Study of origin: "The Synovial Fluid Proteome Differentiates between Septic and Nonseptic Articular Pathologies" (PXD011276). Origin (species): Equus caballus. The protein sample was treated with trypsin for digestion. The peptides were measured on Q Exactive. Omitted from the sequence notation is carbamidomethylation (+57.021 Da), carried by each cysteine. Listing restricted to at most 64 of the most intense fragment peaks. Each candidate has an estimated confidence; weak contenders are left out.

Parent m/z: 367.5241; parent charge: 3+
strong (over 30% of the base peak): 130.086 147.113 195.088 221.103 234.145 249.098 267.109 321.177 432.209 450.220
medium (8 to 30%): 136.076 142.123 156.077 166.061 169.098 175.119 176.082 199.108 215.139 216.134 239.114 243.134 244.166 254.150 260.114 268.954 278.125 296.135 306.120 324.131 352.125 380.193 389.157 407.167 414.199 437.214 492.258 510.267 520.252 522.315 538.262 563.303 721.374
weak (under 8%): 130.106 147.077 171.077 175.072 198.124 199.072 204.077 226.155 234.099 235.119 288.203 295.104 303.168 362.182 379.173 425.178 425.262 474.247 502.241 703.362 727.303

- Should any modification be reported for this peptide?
  Yes, this peptide has oxidation on M4.

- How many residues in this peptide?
  Its length is 9 residues.

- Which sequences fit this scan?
  HELM[Oxidation]RPSSK (90%)

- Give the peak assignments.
  y1-NH3 130.086
internal SS-CO 147.077
y1 147.113
internal SS 175.072
internal EL-CO 215.139
y2-H2O 216.134
y2 234.145
a2 239.114
internal EL 243.134
b2-H2O 249.098
b2 267.109
y3-H2O 303.168
y3 321.177
b3-H2O 362.182
b3 380.193
y6-H2O 703.362